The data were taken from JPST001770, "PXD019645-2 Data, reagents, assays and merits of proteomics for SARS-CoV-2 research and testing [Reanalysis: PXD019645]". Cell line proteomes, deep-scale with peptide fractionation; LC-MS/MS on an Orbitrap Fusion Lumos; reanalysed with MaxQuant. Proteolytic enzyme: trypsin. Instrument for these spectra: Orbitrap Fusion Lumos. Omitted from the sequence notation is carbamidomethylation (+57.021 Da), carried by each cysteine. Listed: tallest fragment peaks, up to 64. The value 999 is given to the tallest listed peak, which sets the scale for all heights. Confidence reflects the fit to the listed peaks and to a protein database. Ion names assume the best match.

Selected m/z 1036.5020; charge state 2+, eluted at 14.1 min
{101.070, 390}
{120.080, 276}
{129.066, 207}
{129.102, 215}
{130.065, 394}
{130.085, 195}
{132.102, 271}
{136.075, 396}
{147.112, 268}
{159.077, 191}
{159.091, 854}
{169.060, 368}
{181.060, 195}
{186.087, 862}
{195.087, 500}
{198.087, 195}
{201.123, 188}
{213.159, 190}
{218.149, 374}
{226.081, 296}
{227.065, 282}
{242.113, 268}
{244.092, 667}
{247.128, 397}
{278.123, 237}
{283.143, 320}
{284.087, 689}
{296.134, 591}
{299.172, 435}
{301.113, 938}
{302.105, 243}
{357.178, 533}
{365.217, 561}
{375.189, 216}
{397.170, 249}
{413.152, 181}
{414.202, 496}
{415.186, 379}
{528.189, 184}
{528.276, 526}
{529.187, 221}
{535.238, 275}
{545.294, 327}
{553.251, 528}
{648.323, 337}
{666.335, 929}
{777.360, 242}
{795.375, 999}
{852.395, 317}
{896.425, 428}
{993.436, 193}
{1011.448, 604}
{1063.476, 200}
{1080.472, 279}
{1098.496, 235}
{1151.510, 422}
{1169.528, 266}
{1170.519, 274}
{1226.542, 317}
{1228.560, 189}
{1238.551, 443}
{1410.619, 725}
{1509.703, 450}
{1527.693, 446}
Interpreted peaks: 101.070 is imm Q, 132.102 is y1, 159.077 is int SA, 159.091 is imm W, 186.087 is int GQ, 195.087 is b2, 201.123 is int TV, 213.159 is int VL, 244.092 is int QD, 247.128 is y2, 278.123 is b3-18, 296.134 is b3, 299.172 is int LGQ, 301.113 is int GQD, 357.178 is y3-18, 375.189 is y3, 414.202 is y4-18, 415.186 is y4-17, 528.276 is y5-17, 535.238 is b5-18, 545.294 is y5, 553.251 is b5, 648.323 is b6-18, 666.335 is b6, 777.360 is b7-18, 795.375 is b7, 896.425 is b8, 993.436 is b9-18, 1011.448 is b9, 1080.472 is b10-18, 1098.496 is b10, 1151.510 is b11-18, 1169.528 is b11, 1238.551 is b12-18, 1410.619 is b14-18, 1509.703 is b15-18, 1527.693 is b15
Rank 1: GHTWALETDSASATVLGQDL
Posterior probability: 0.99
Alternative assignments: -
Mods: none | Calculated mass: 2070.9858 Da | Precursor error: +1.8 ppm | Matched intensity: 68% | Bonds covered: 13 of 19 | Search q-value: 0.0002 | Stretches of unproven order: G1-H2, W4-A5, S12-V15, L16-G17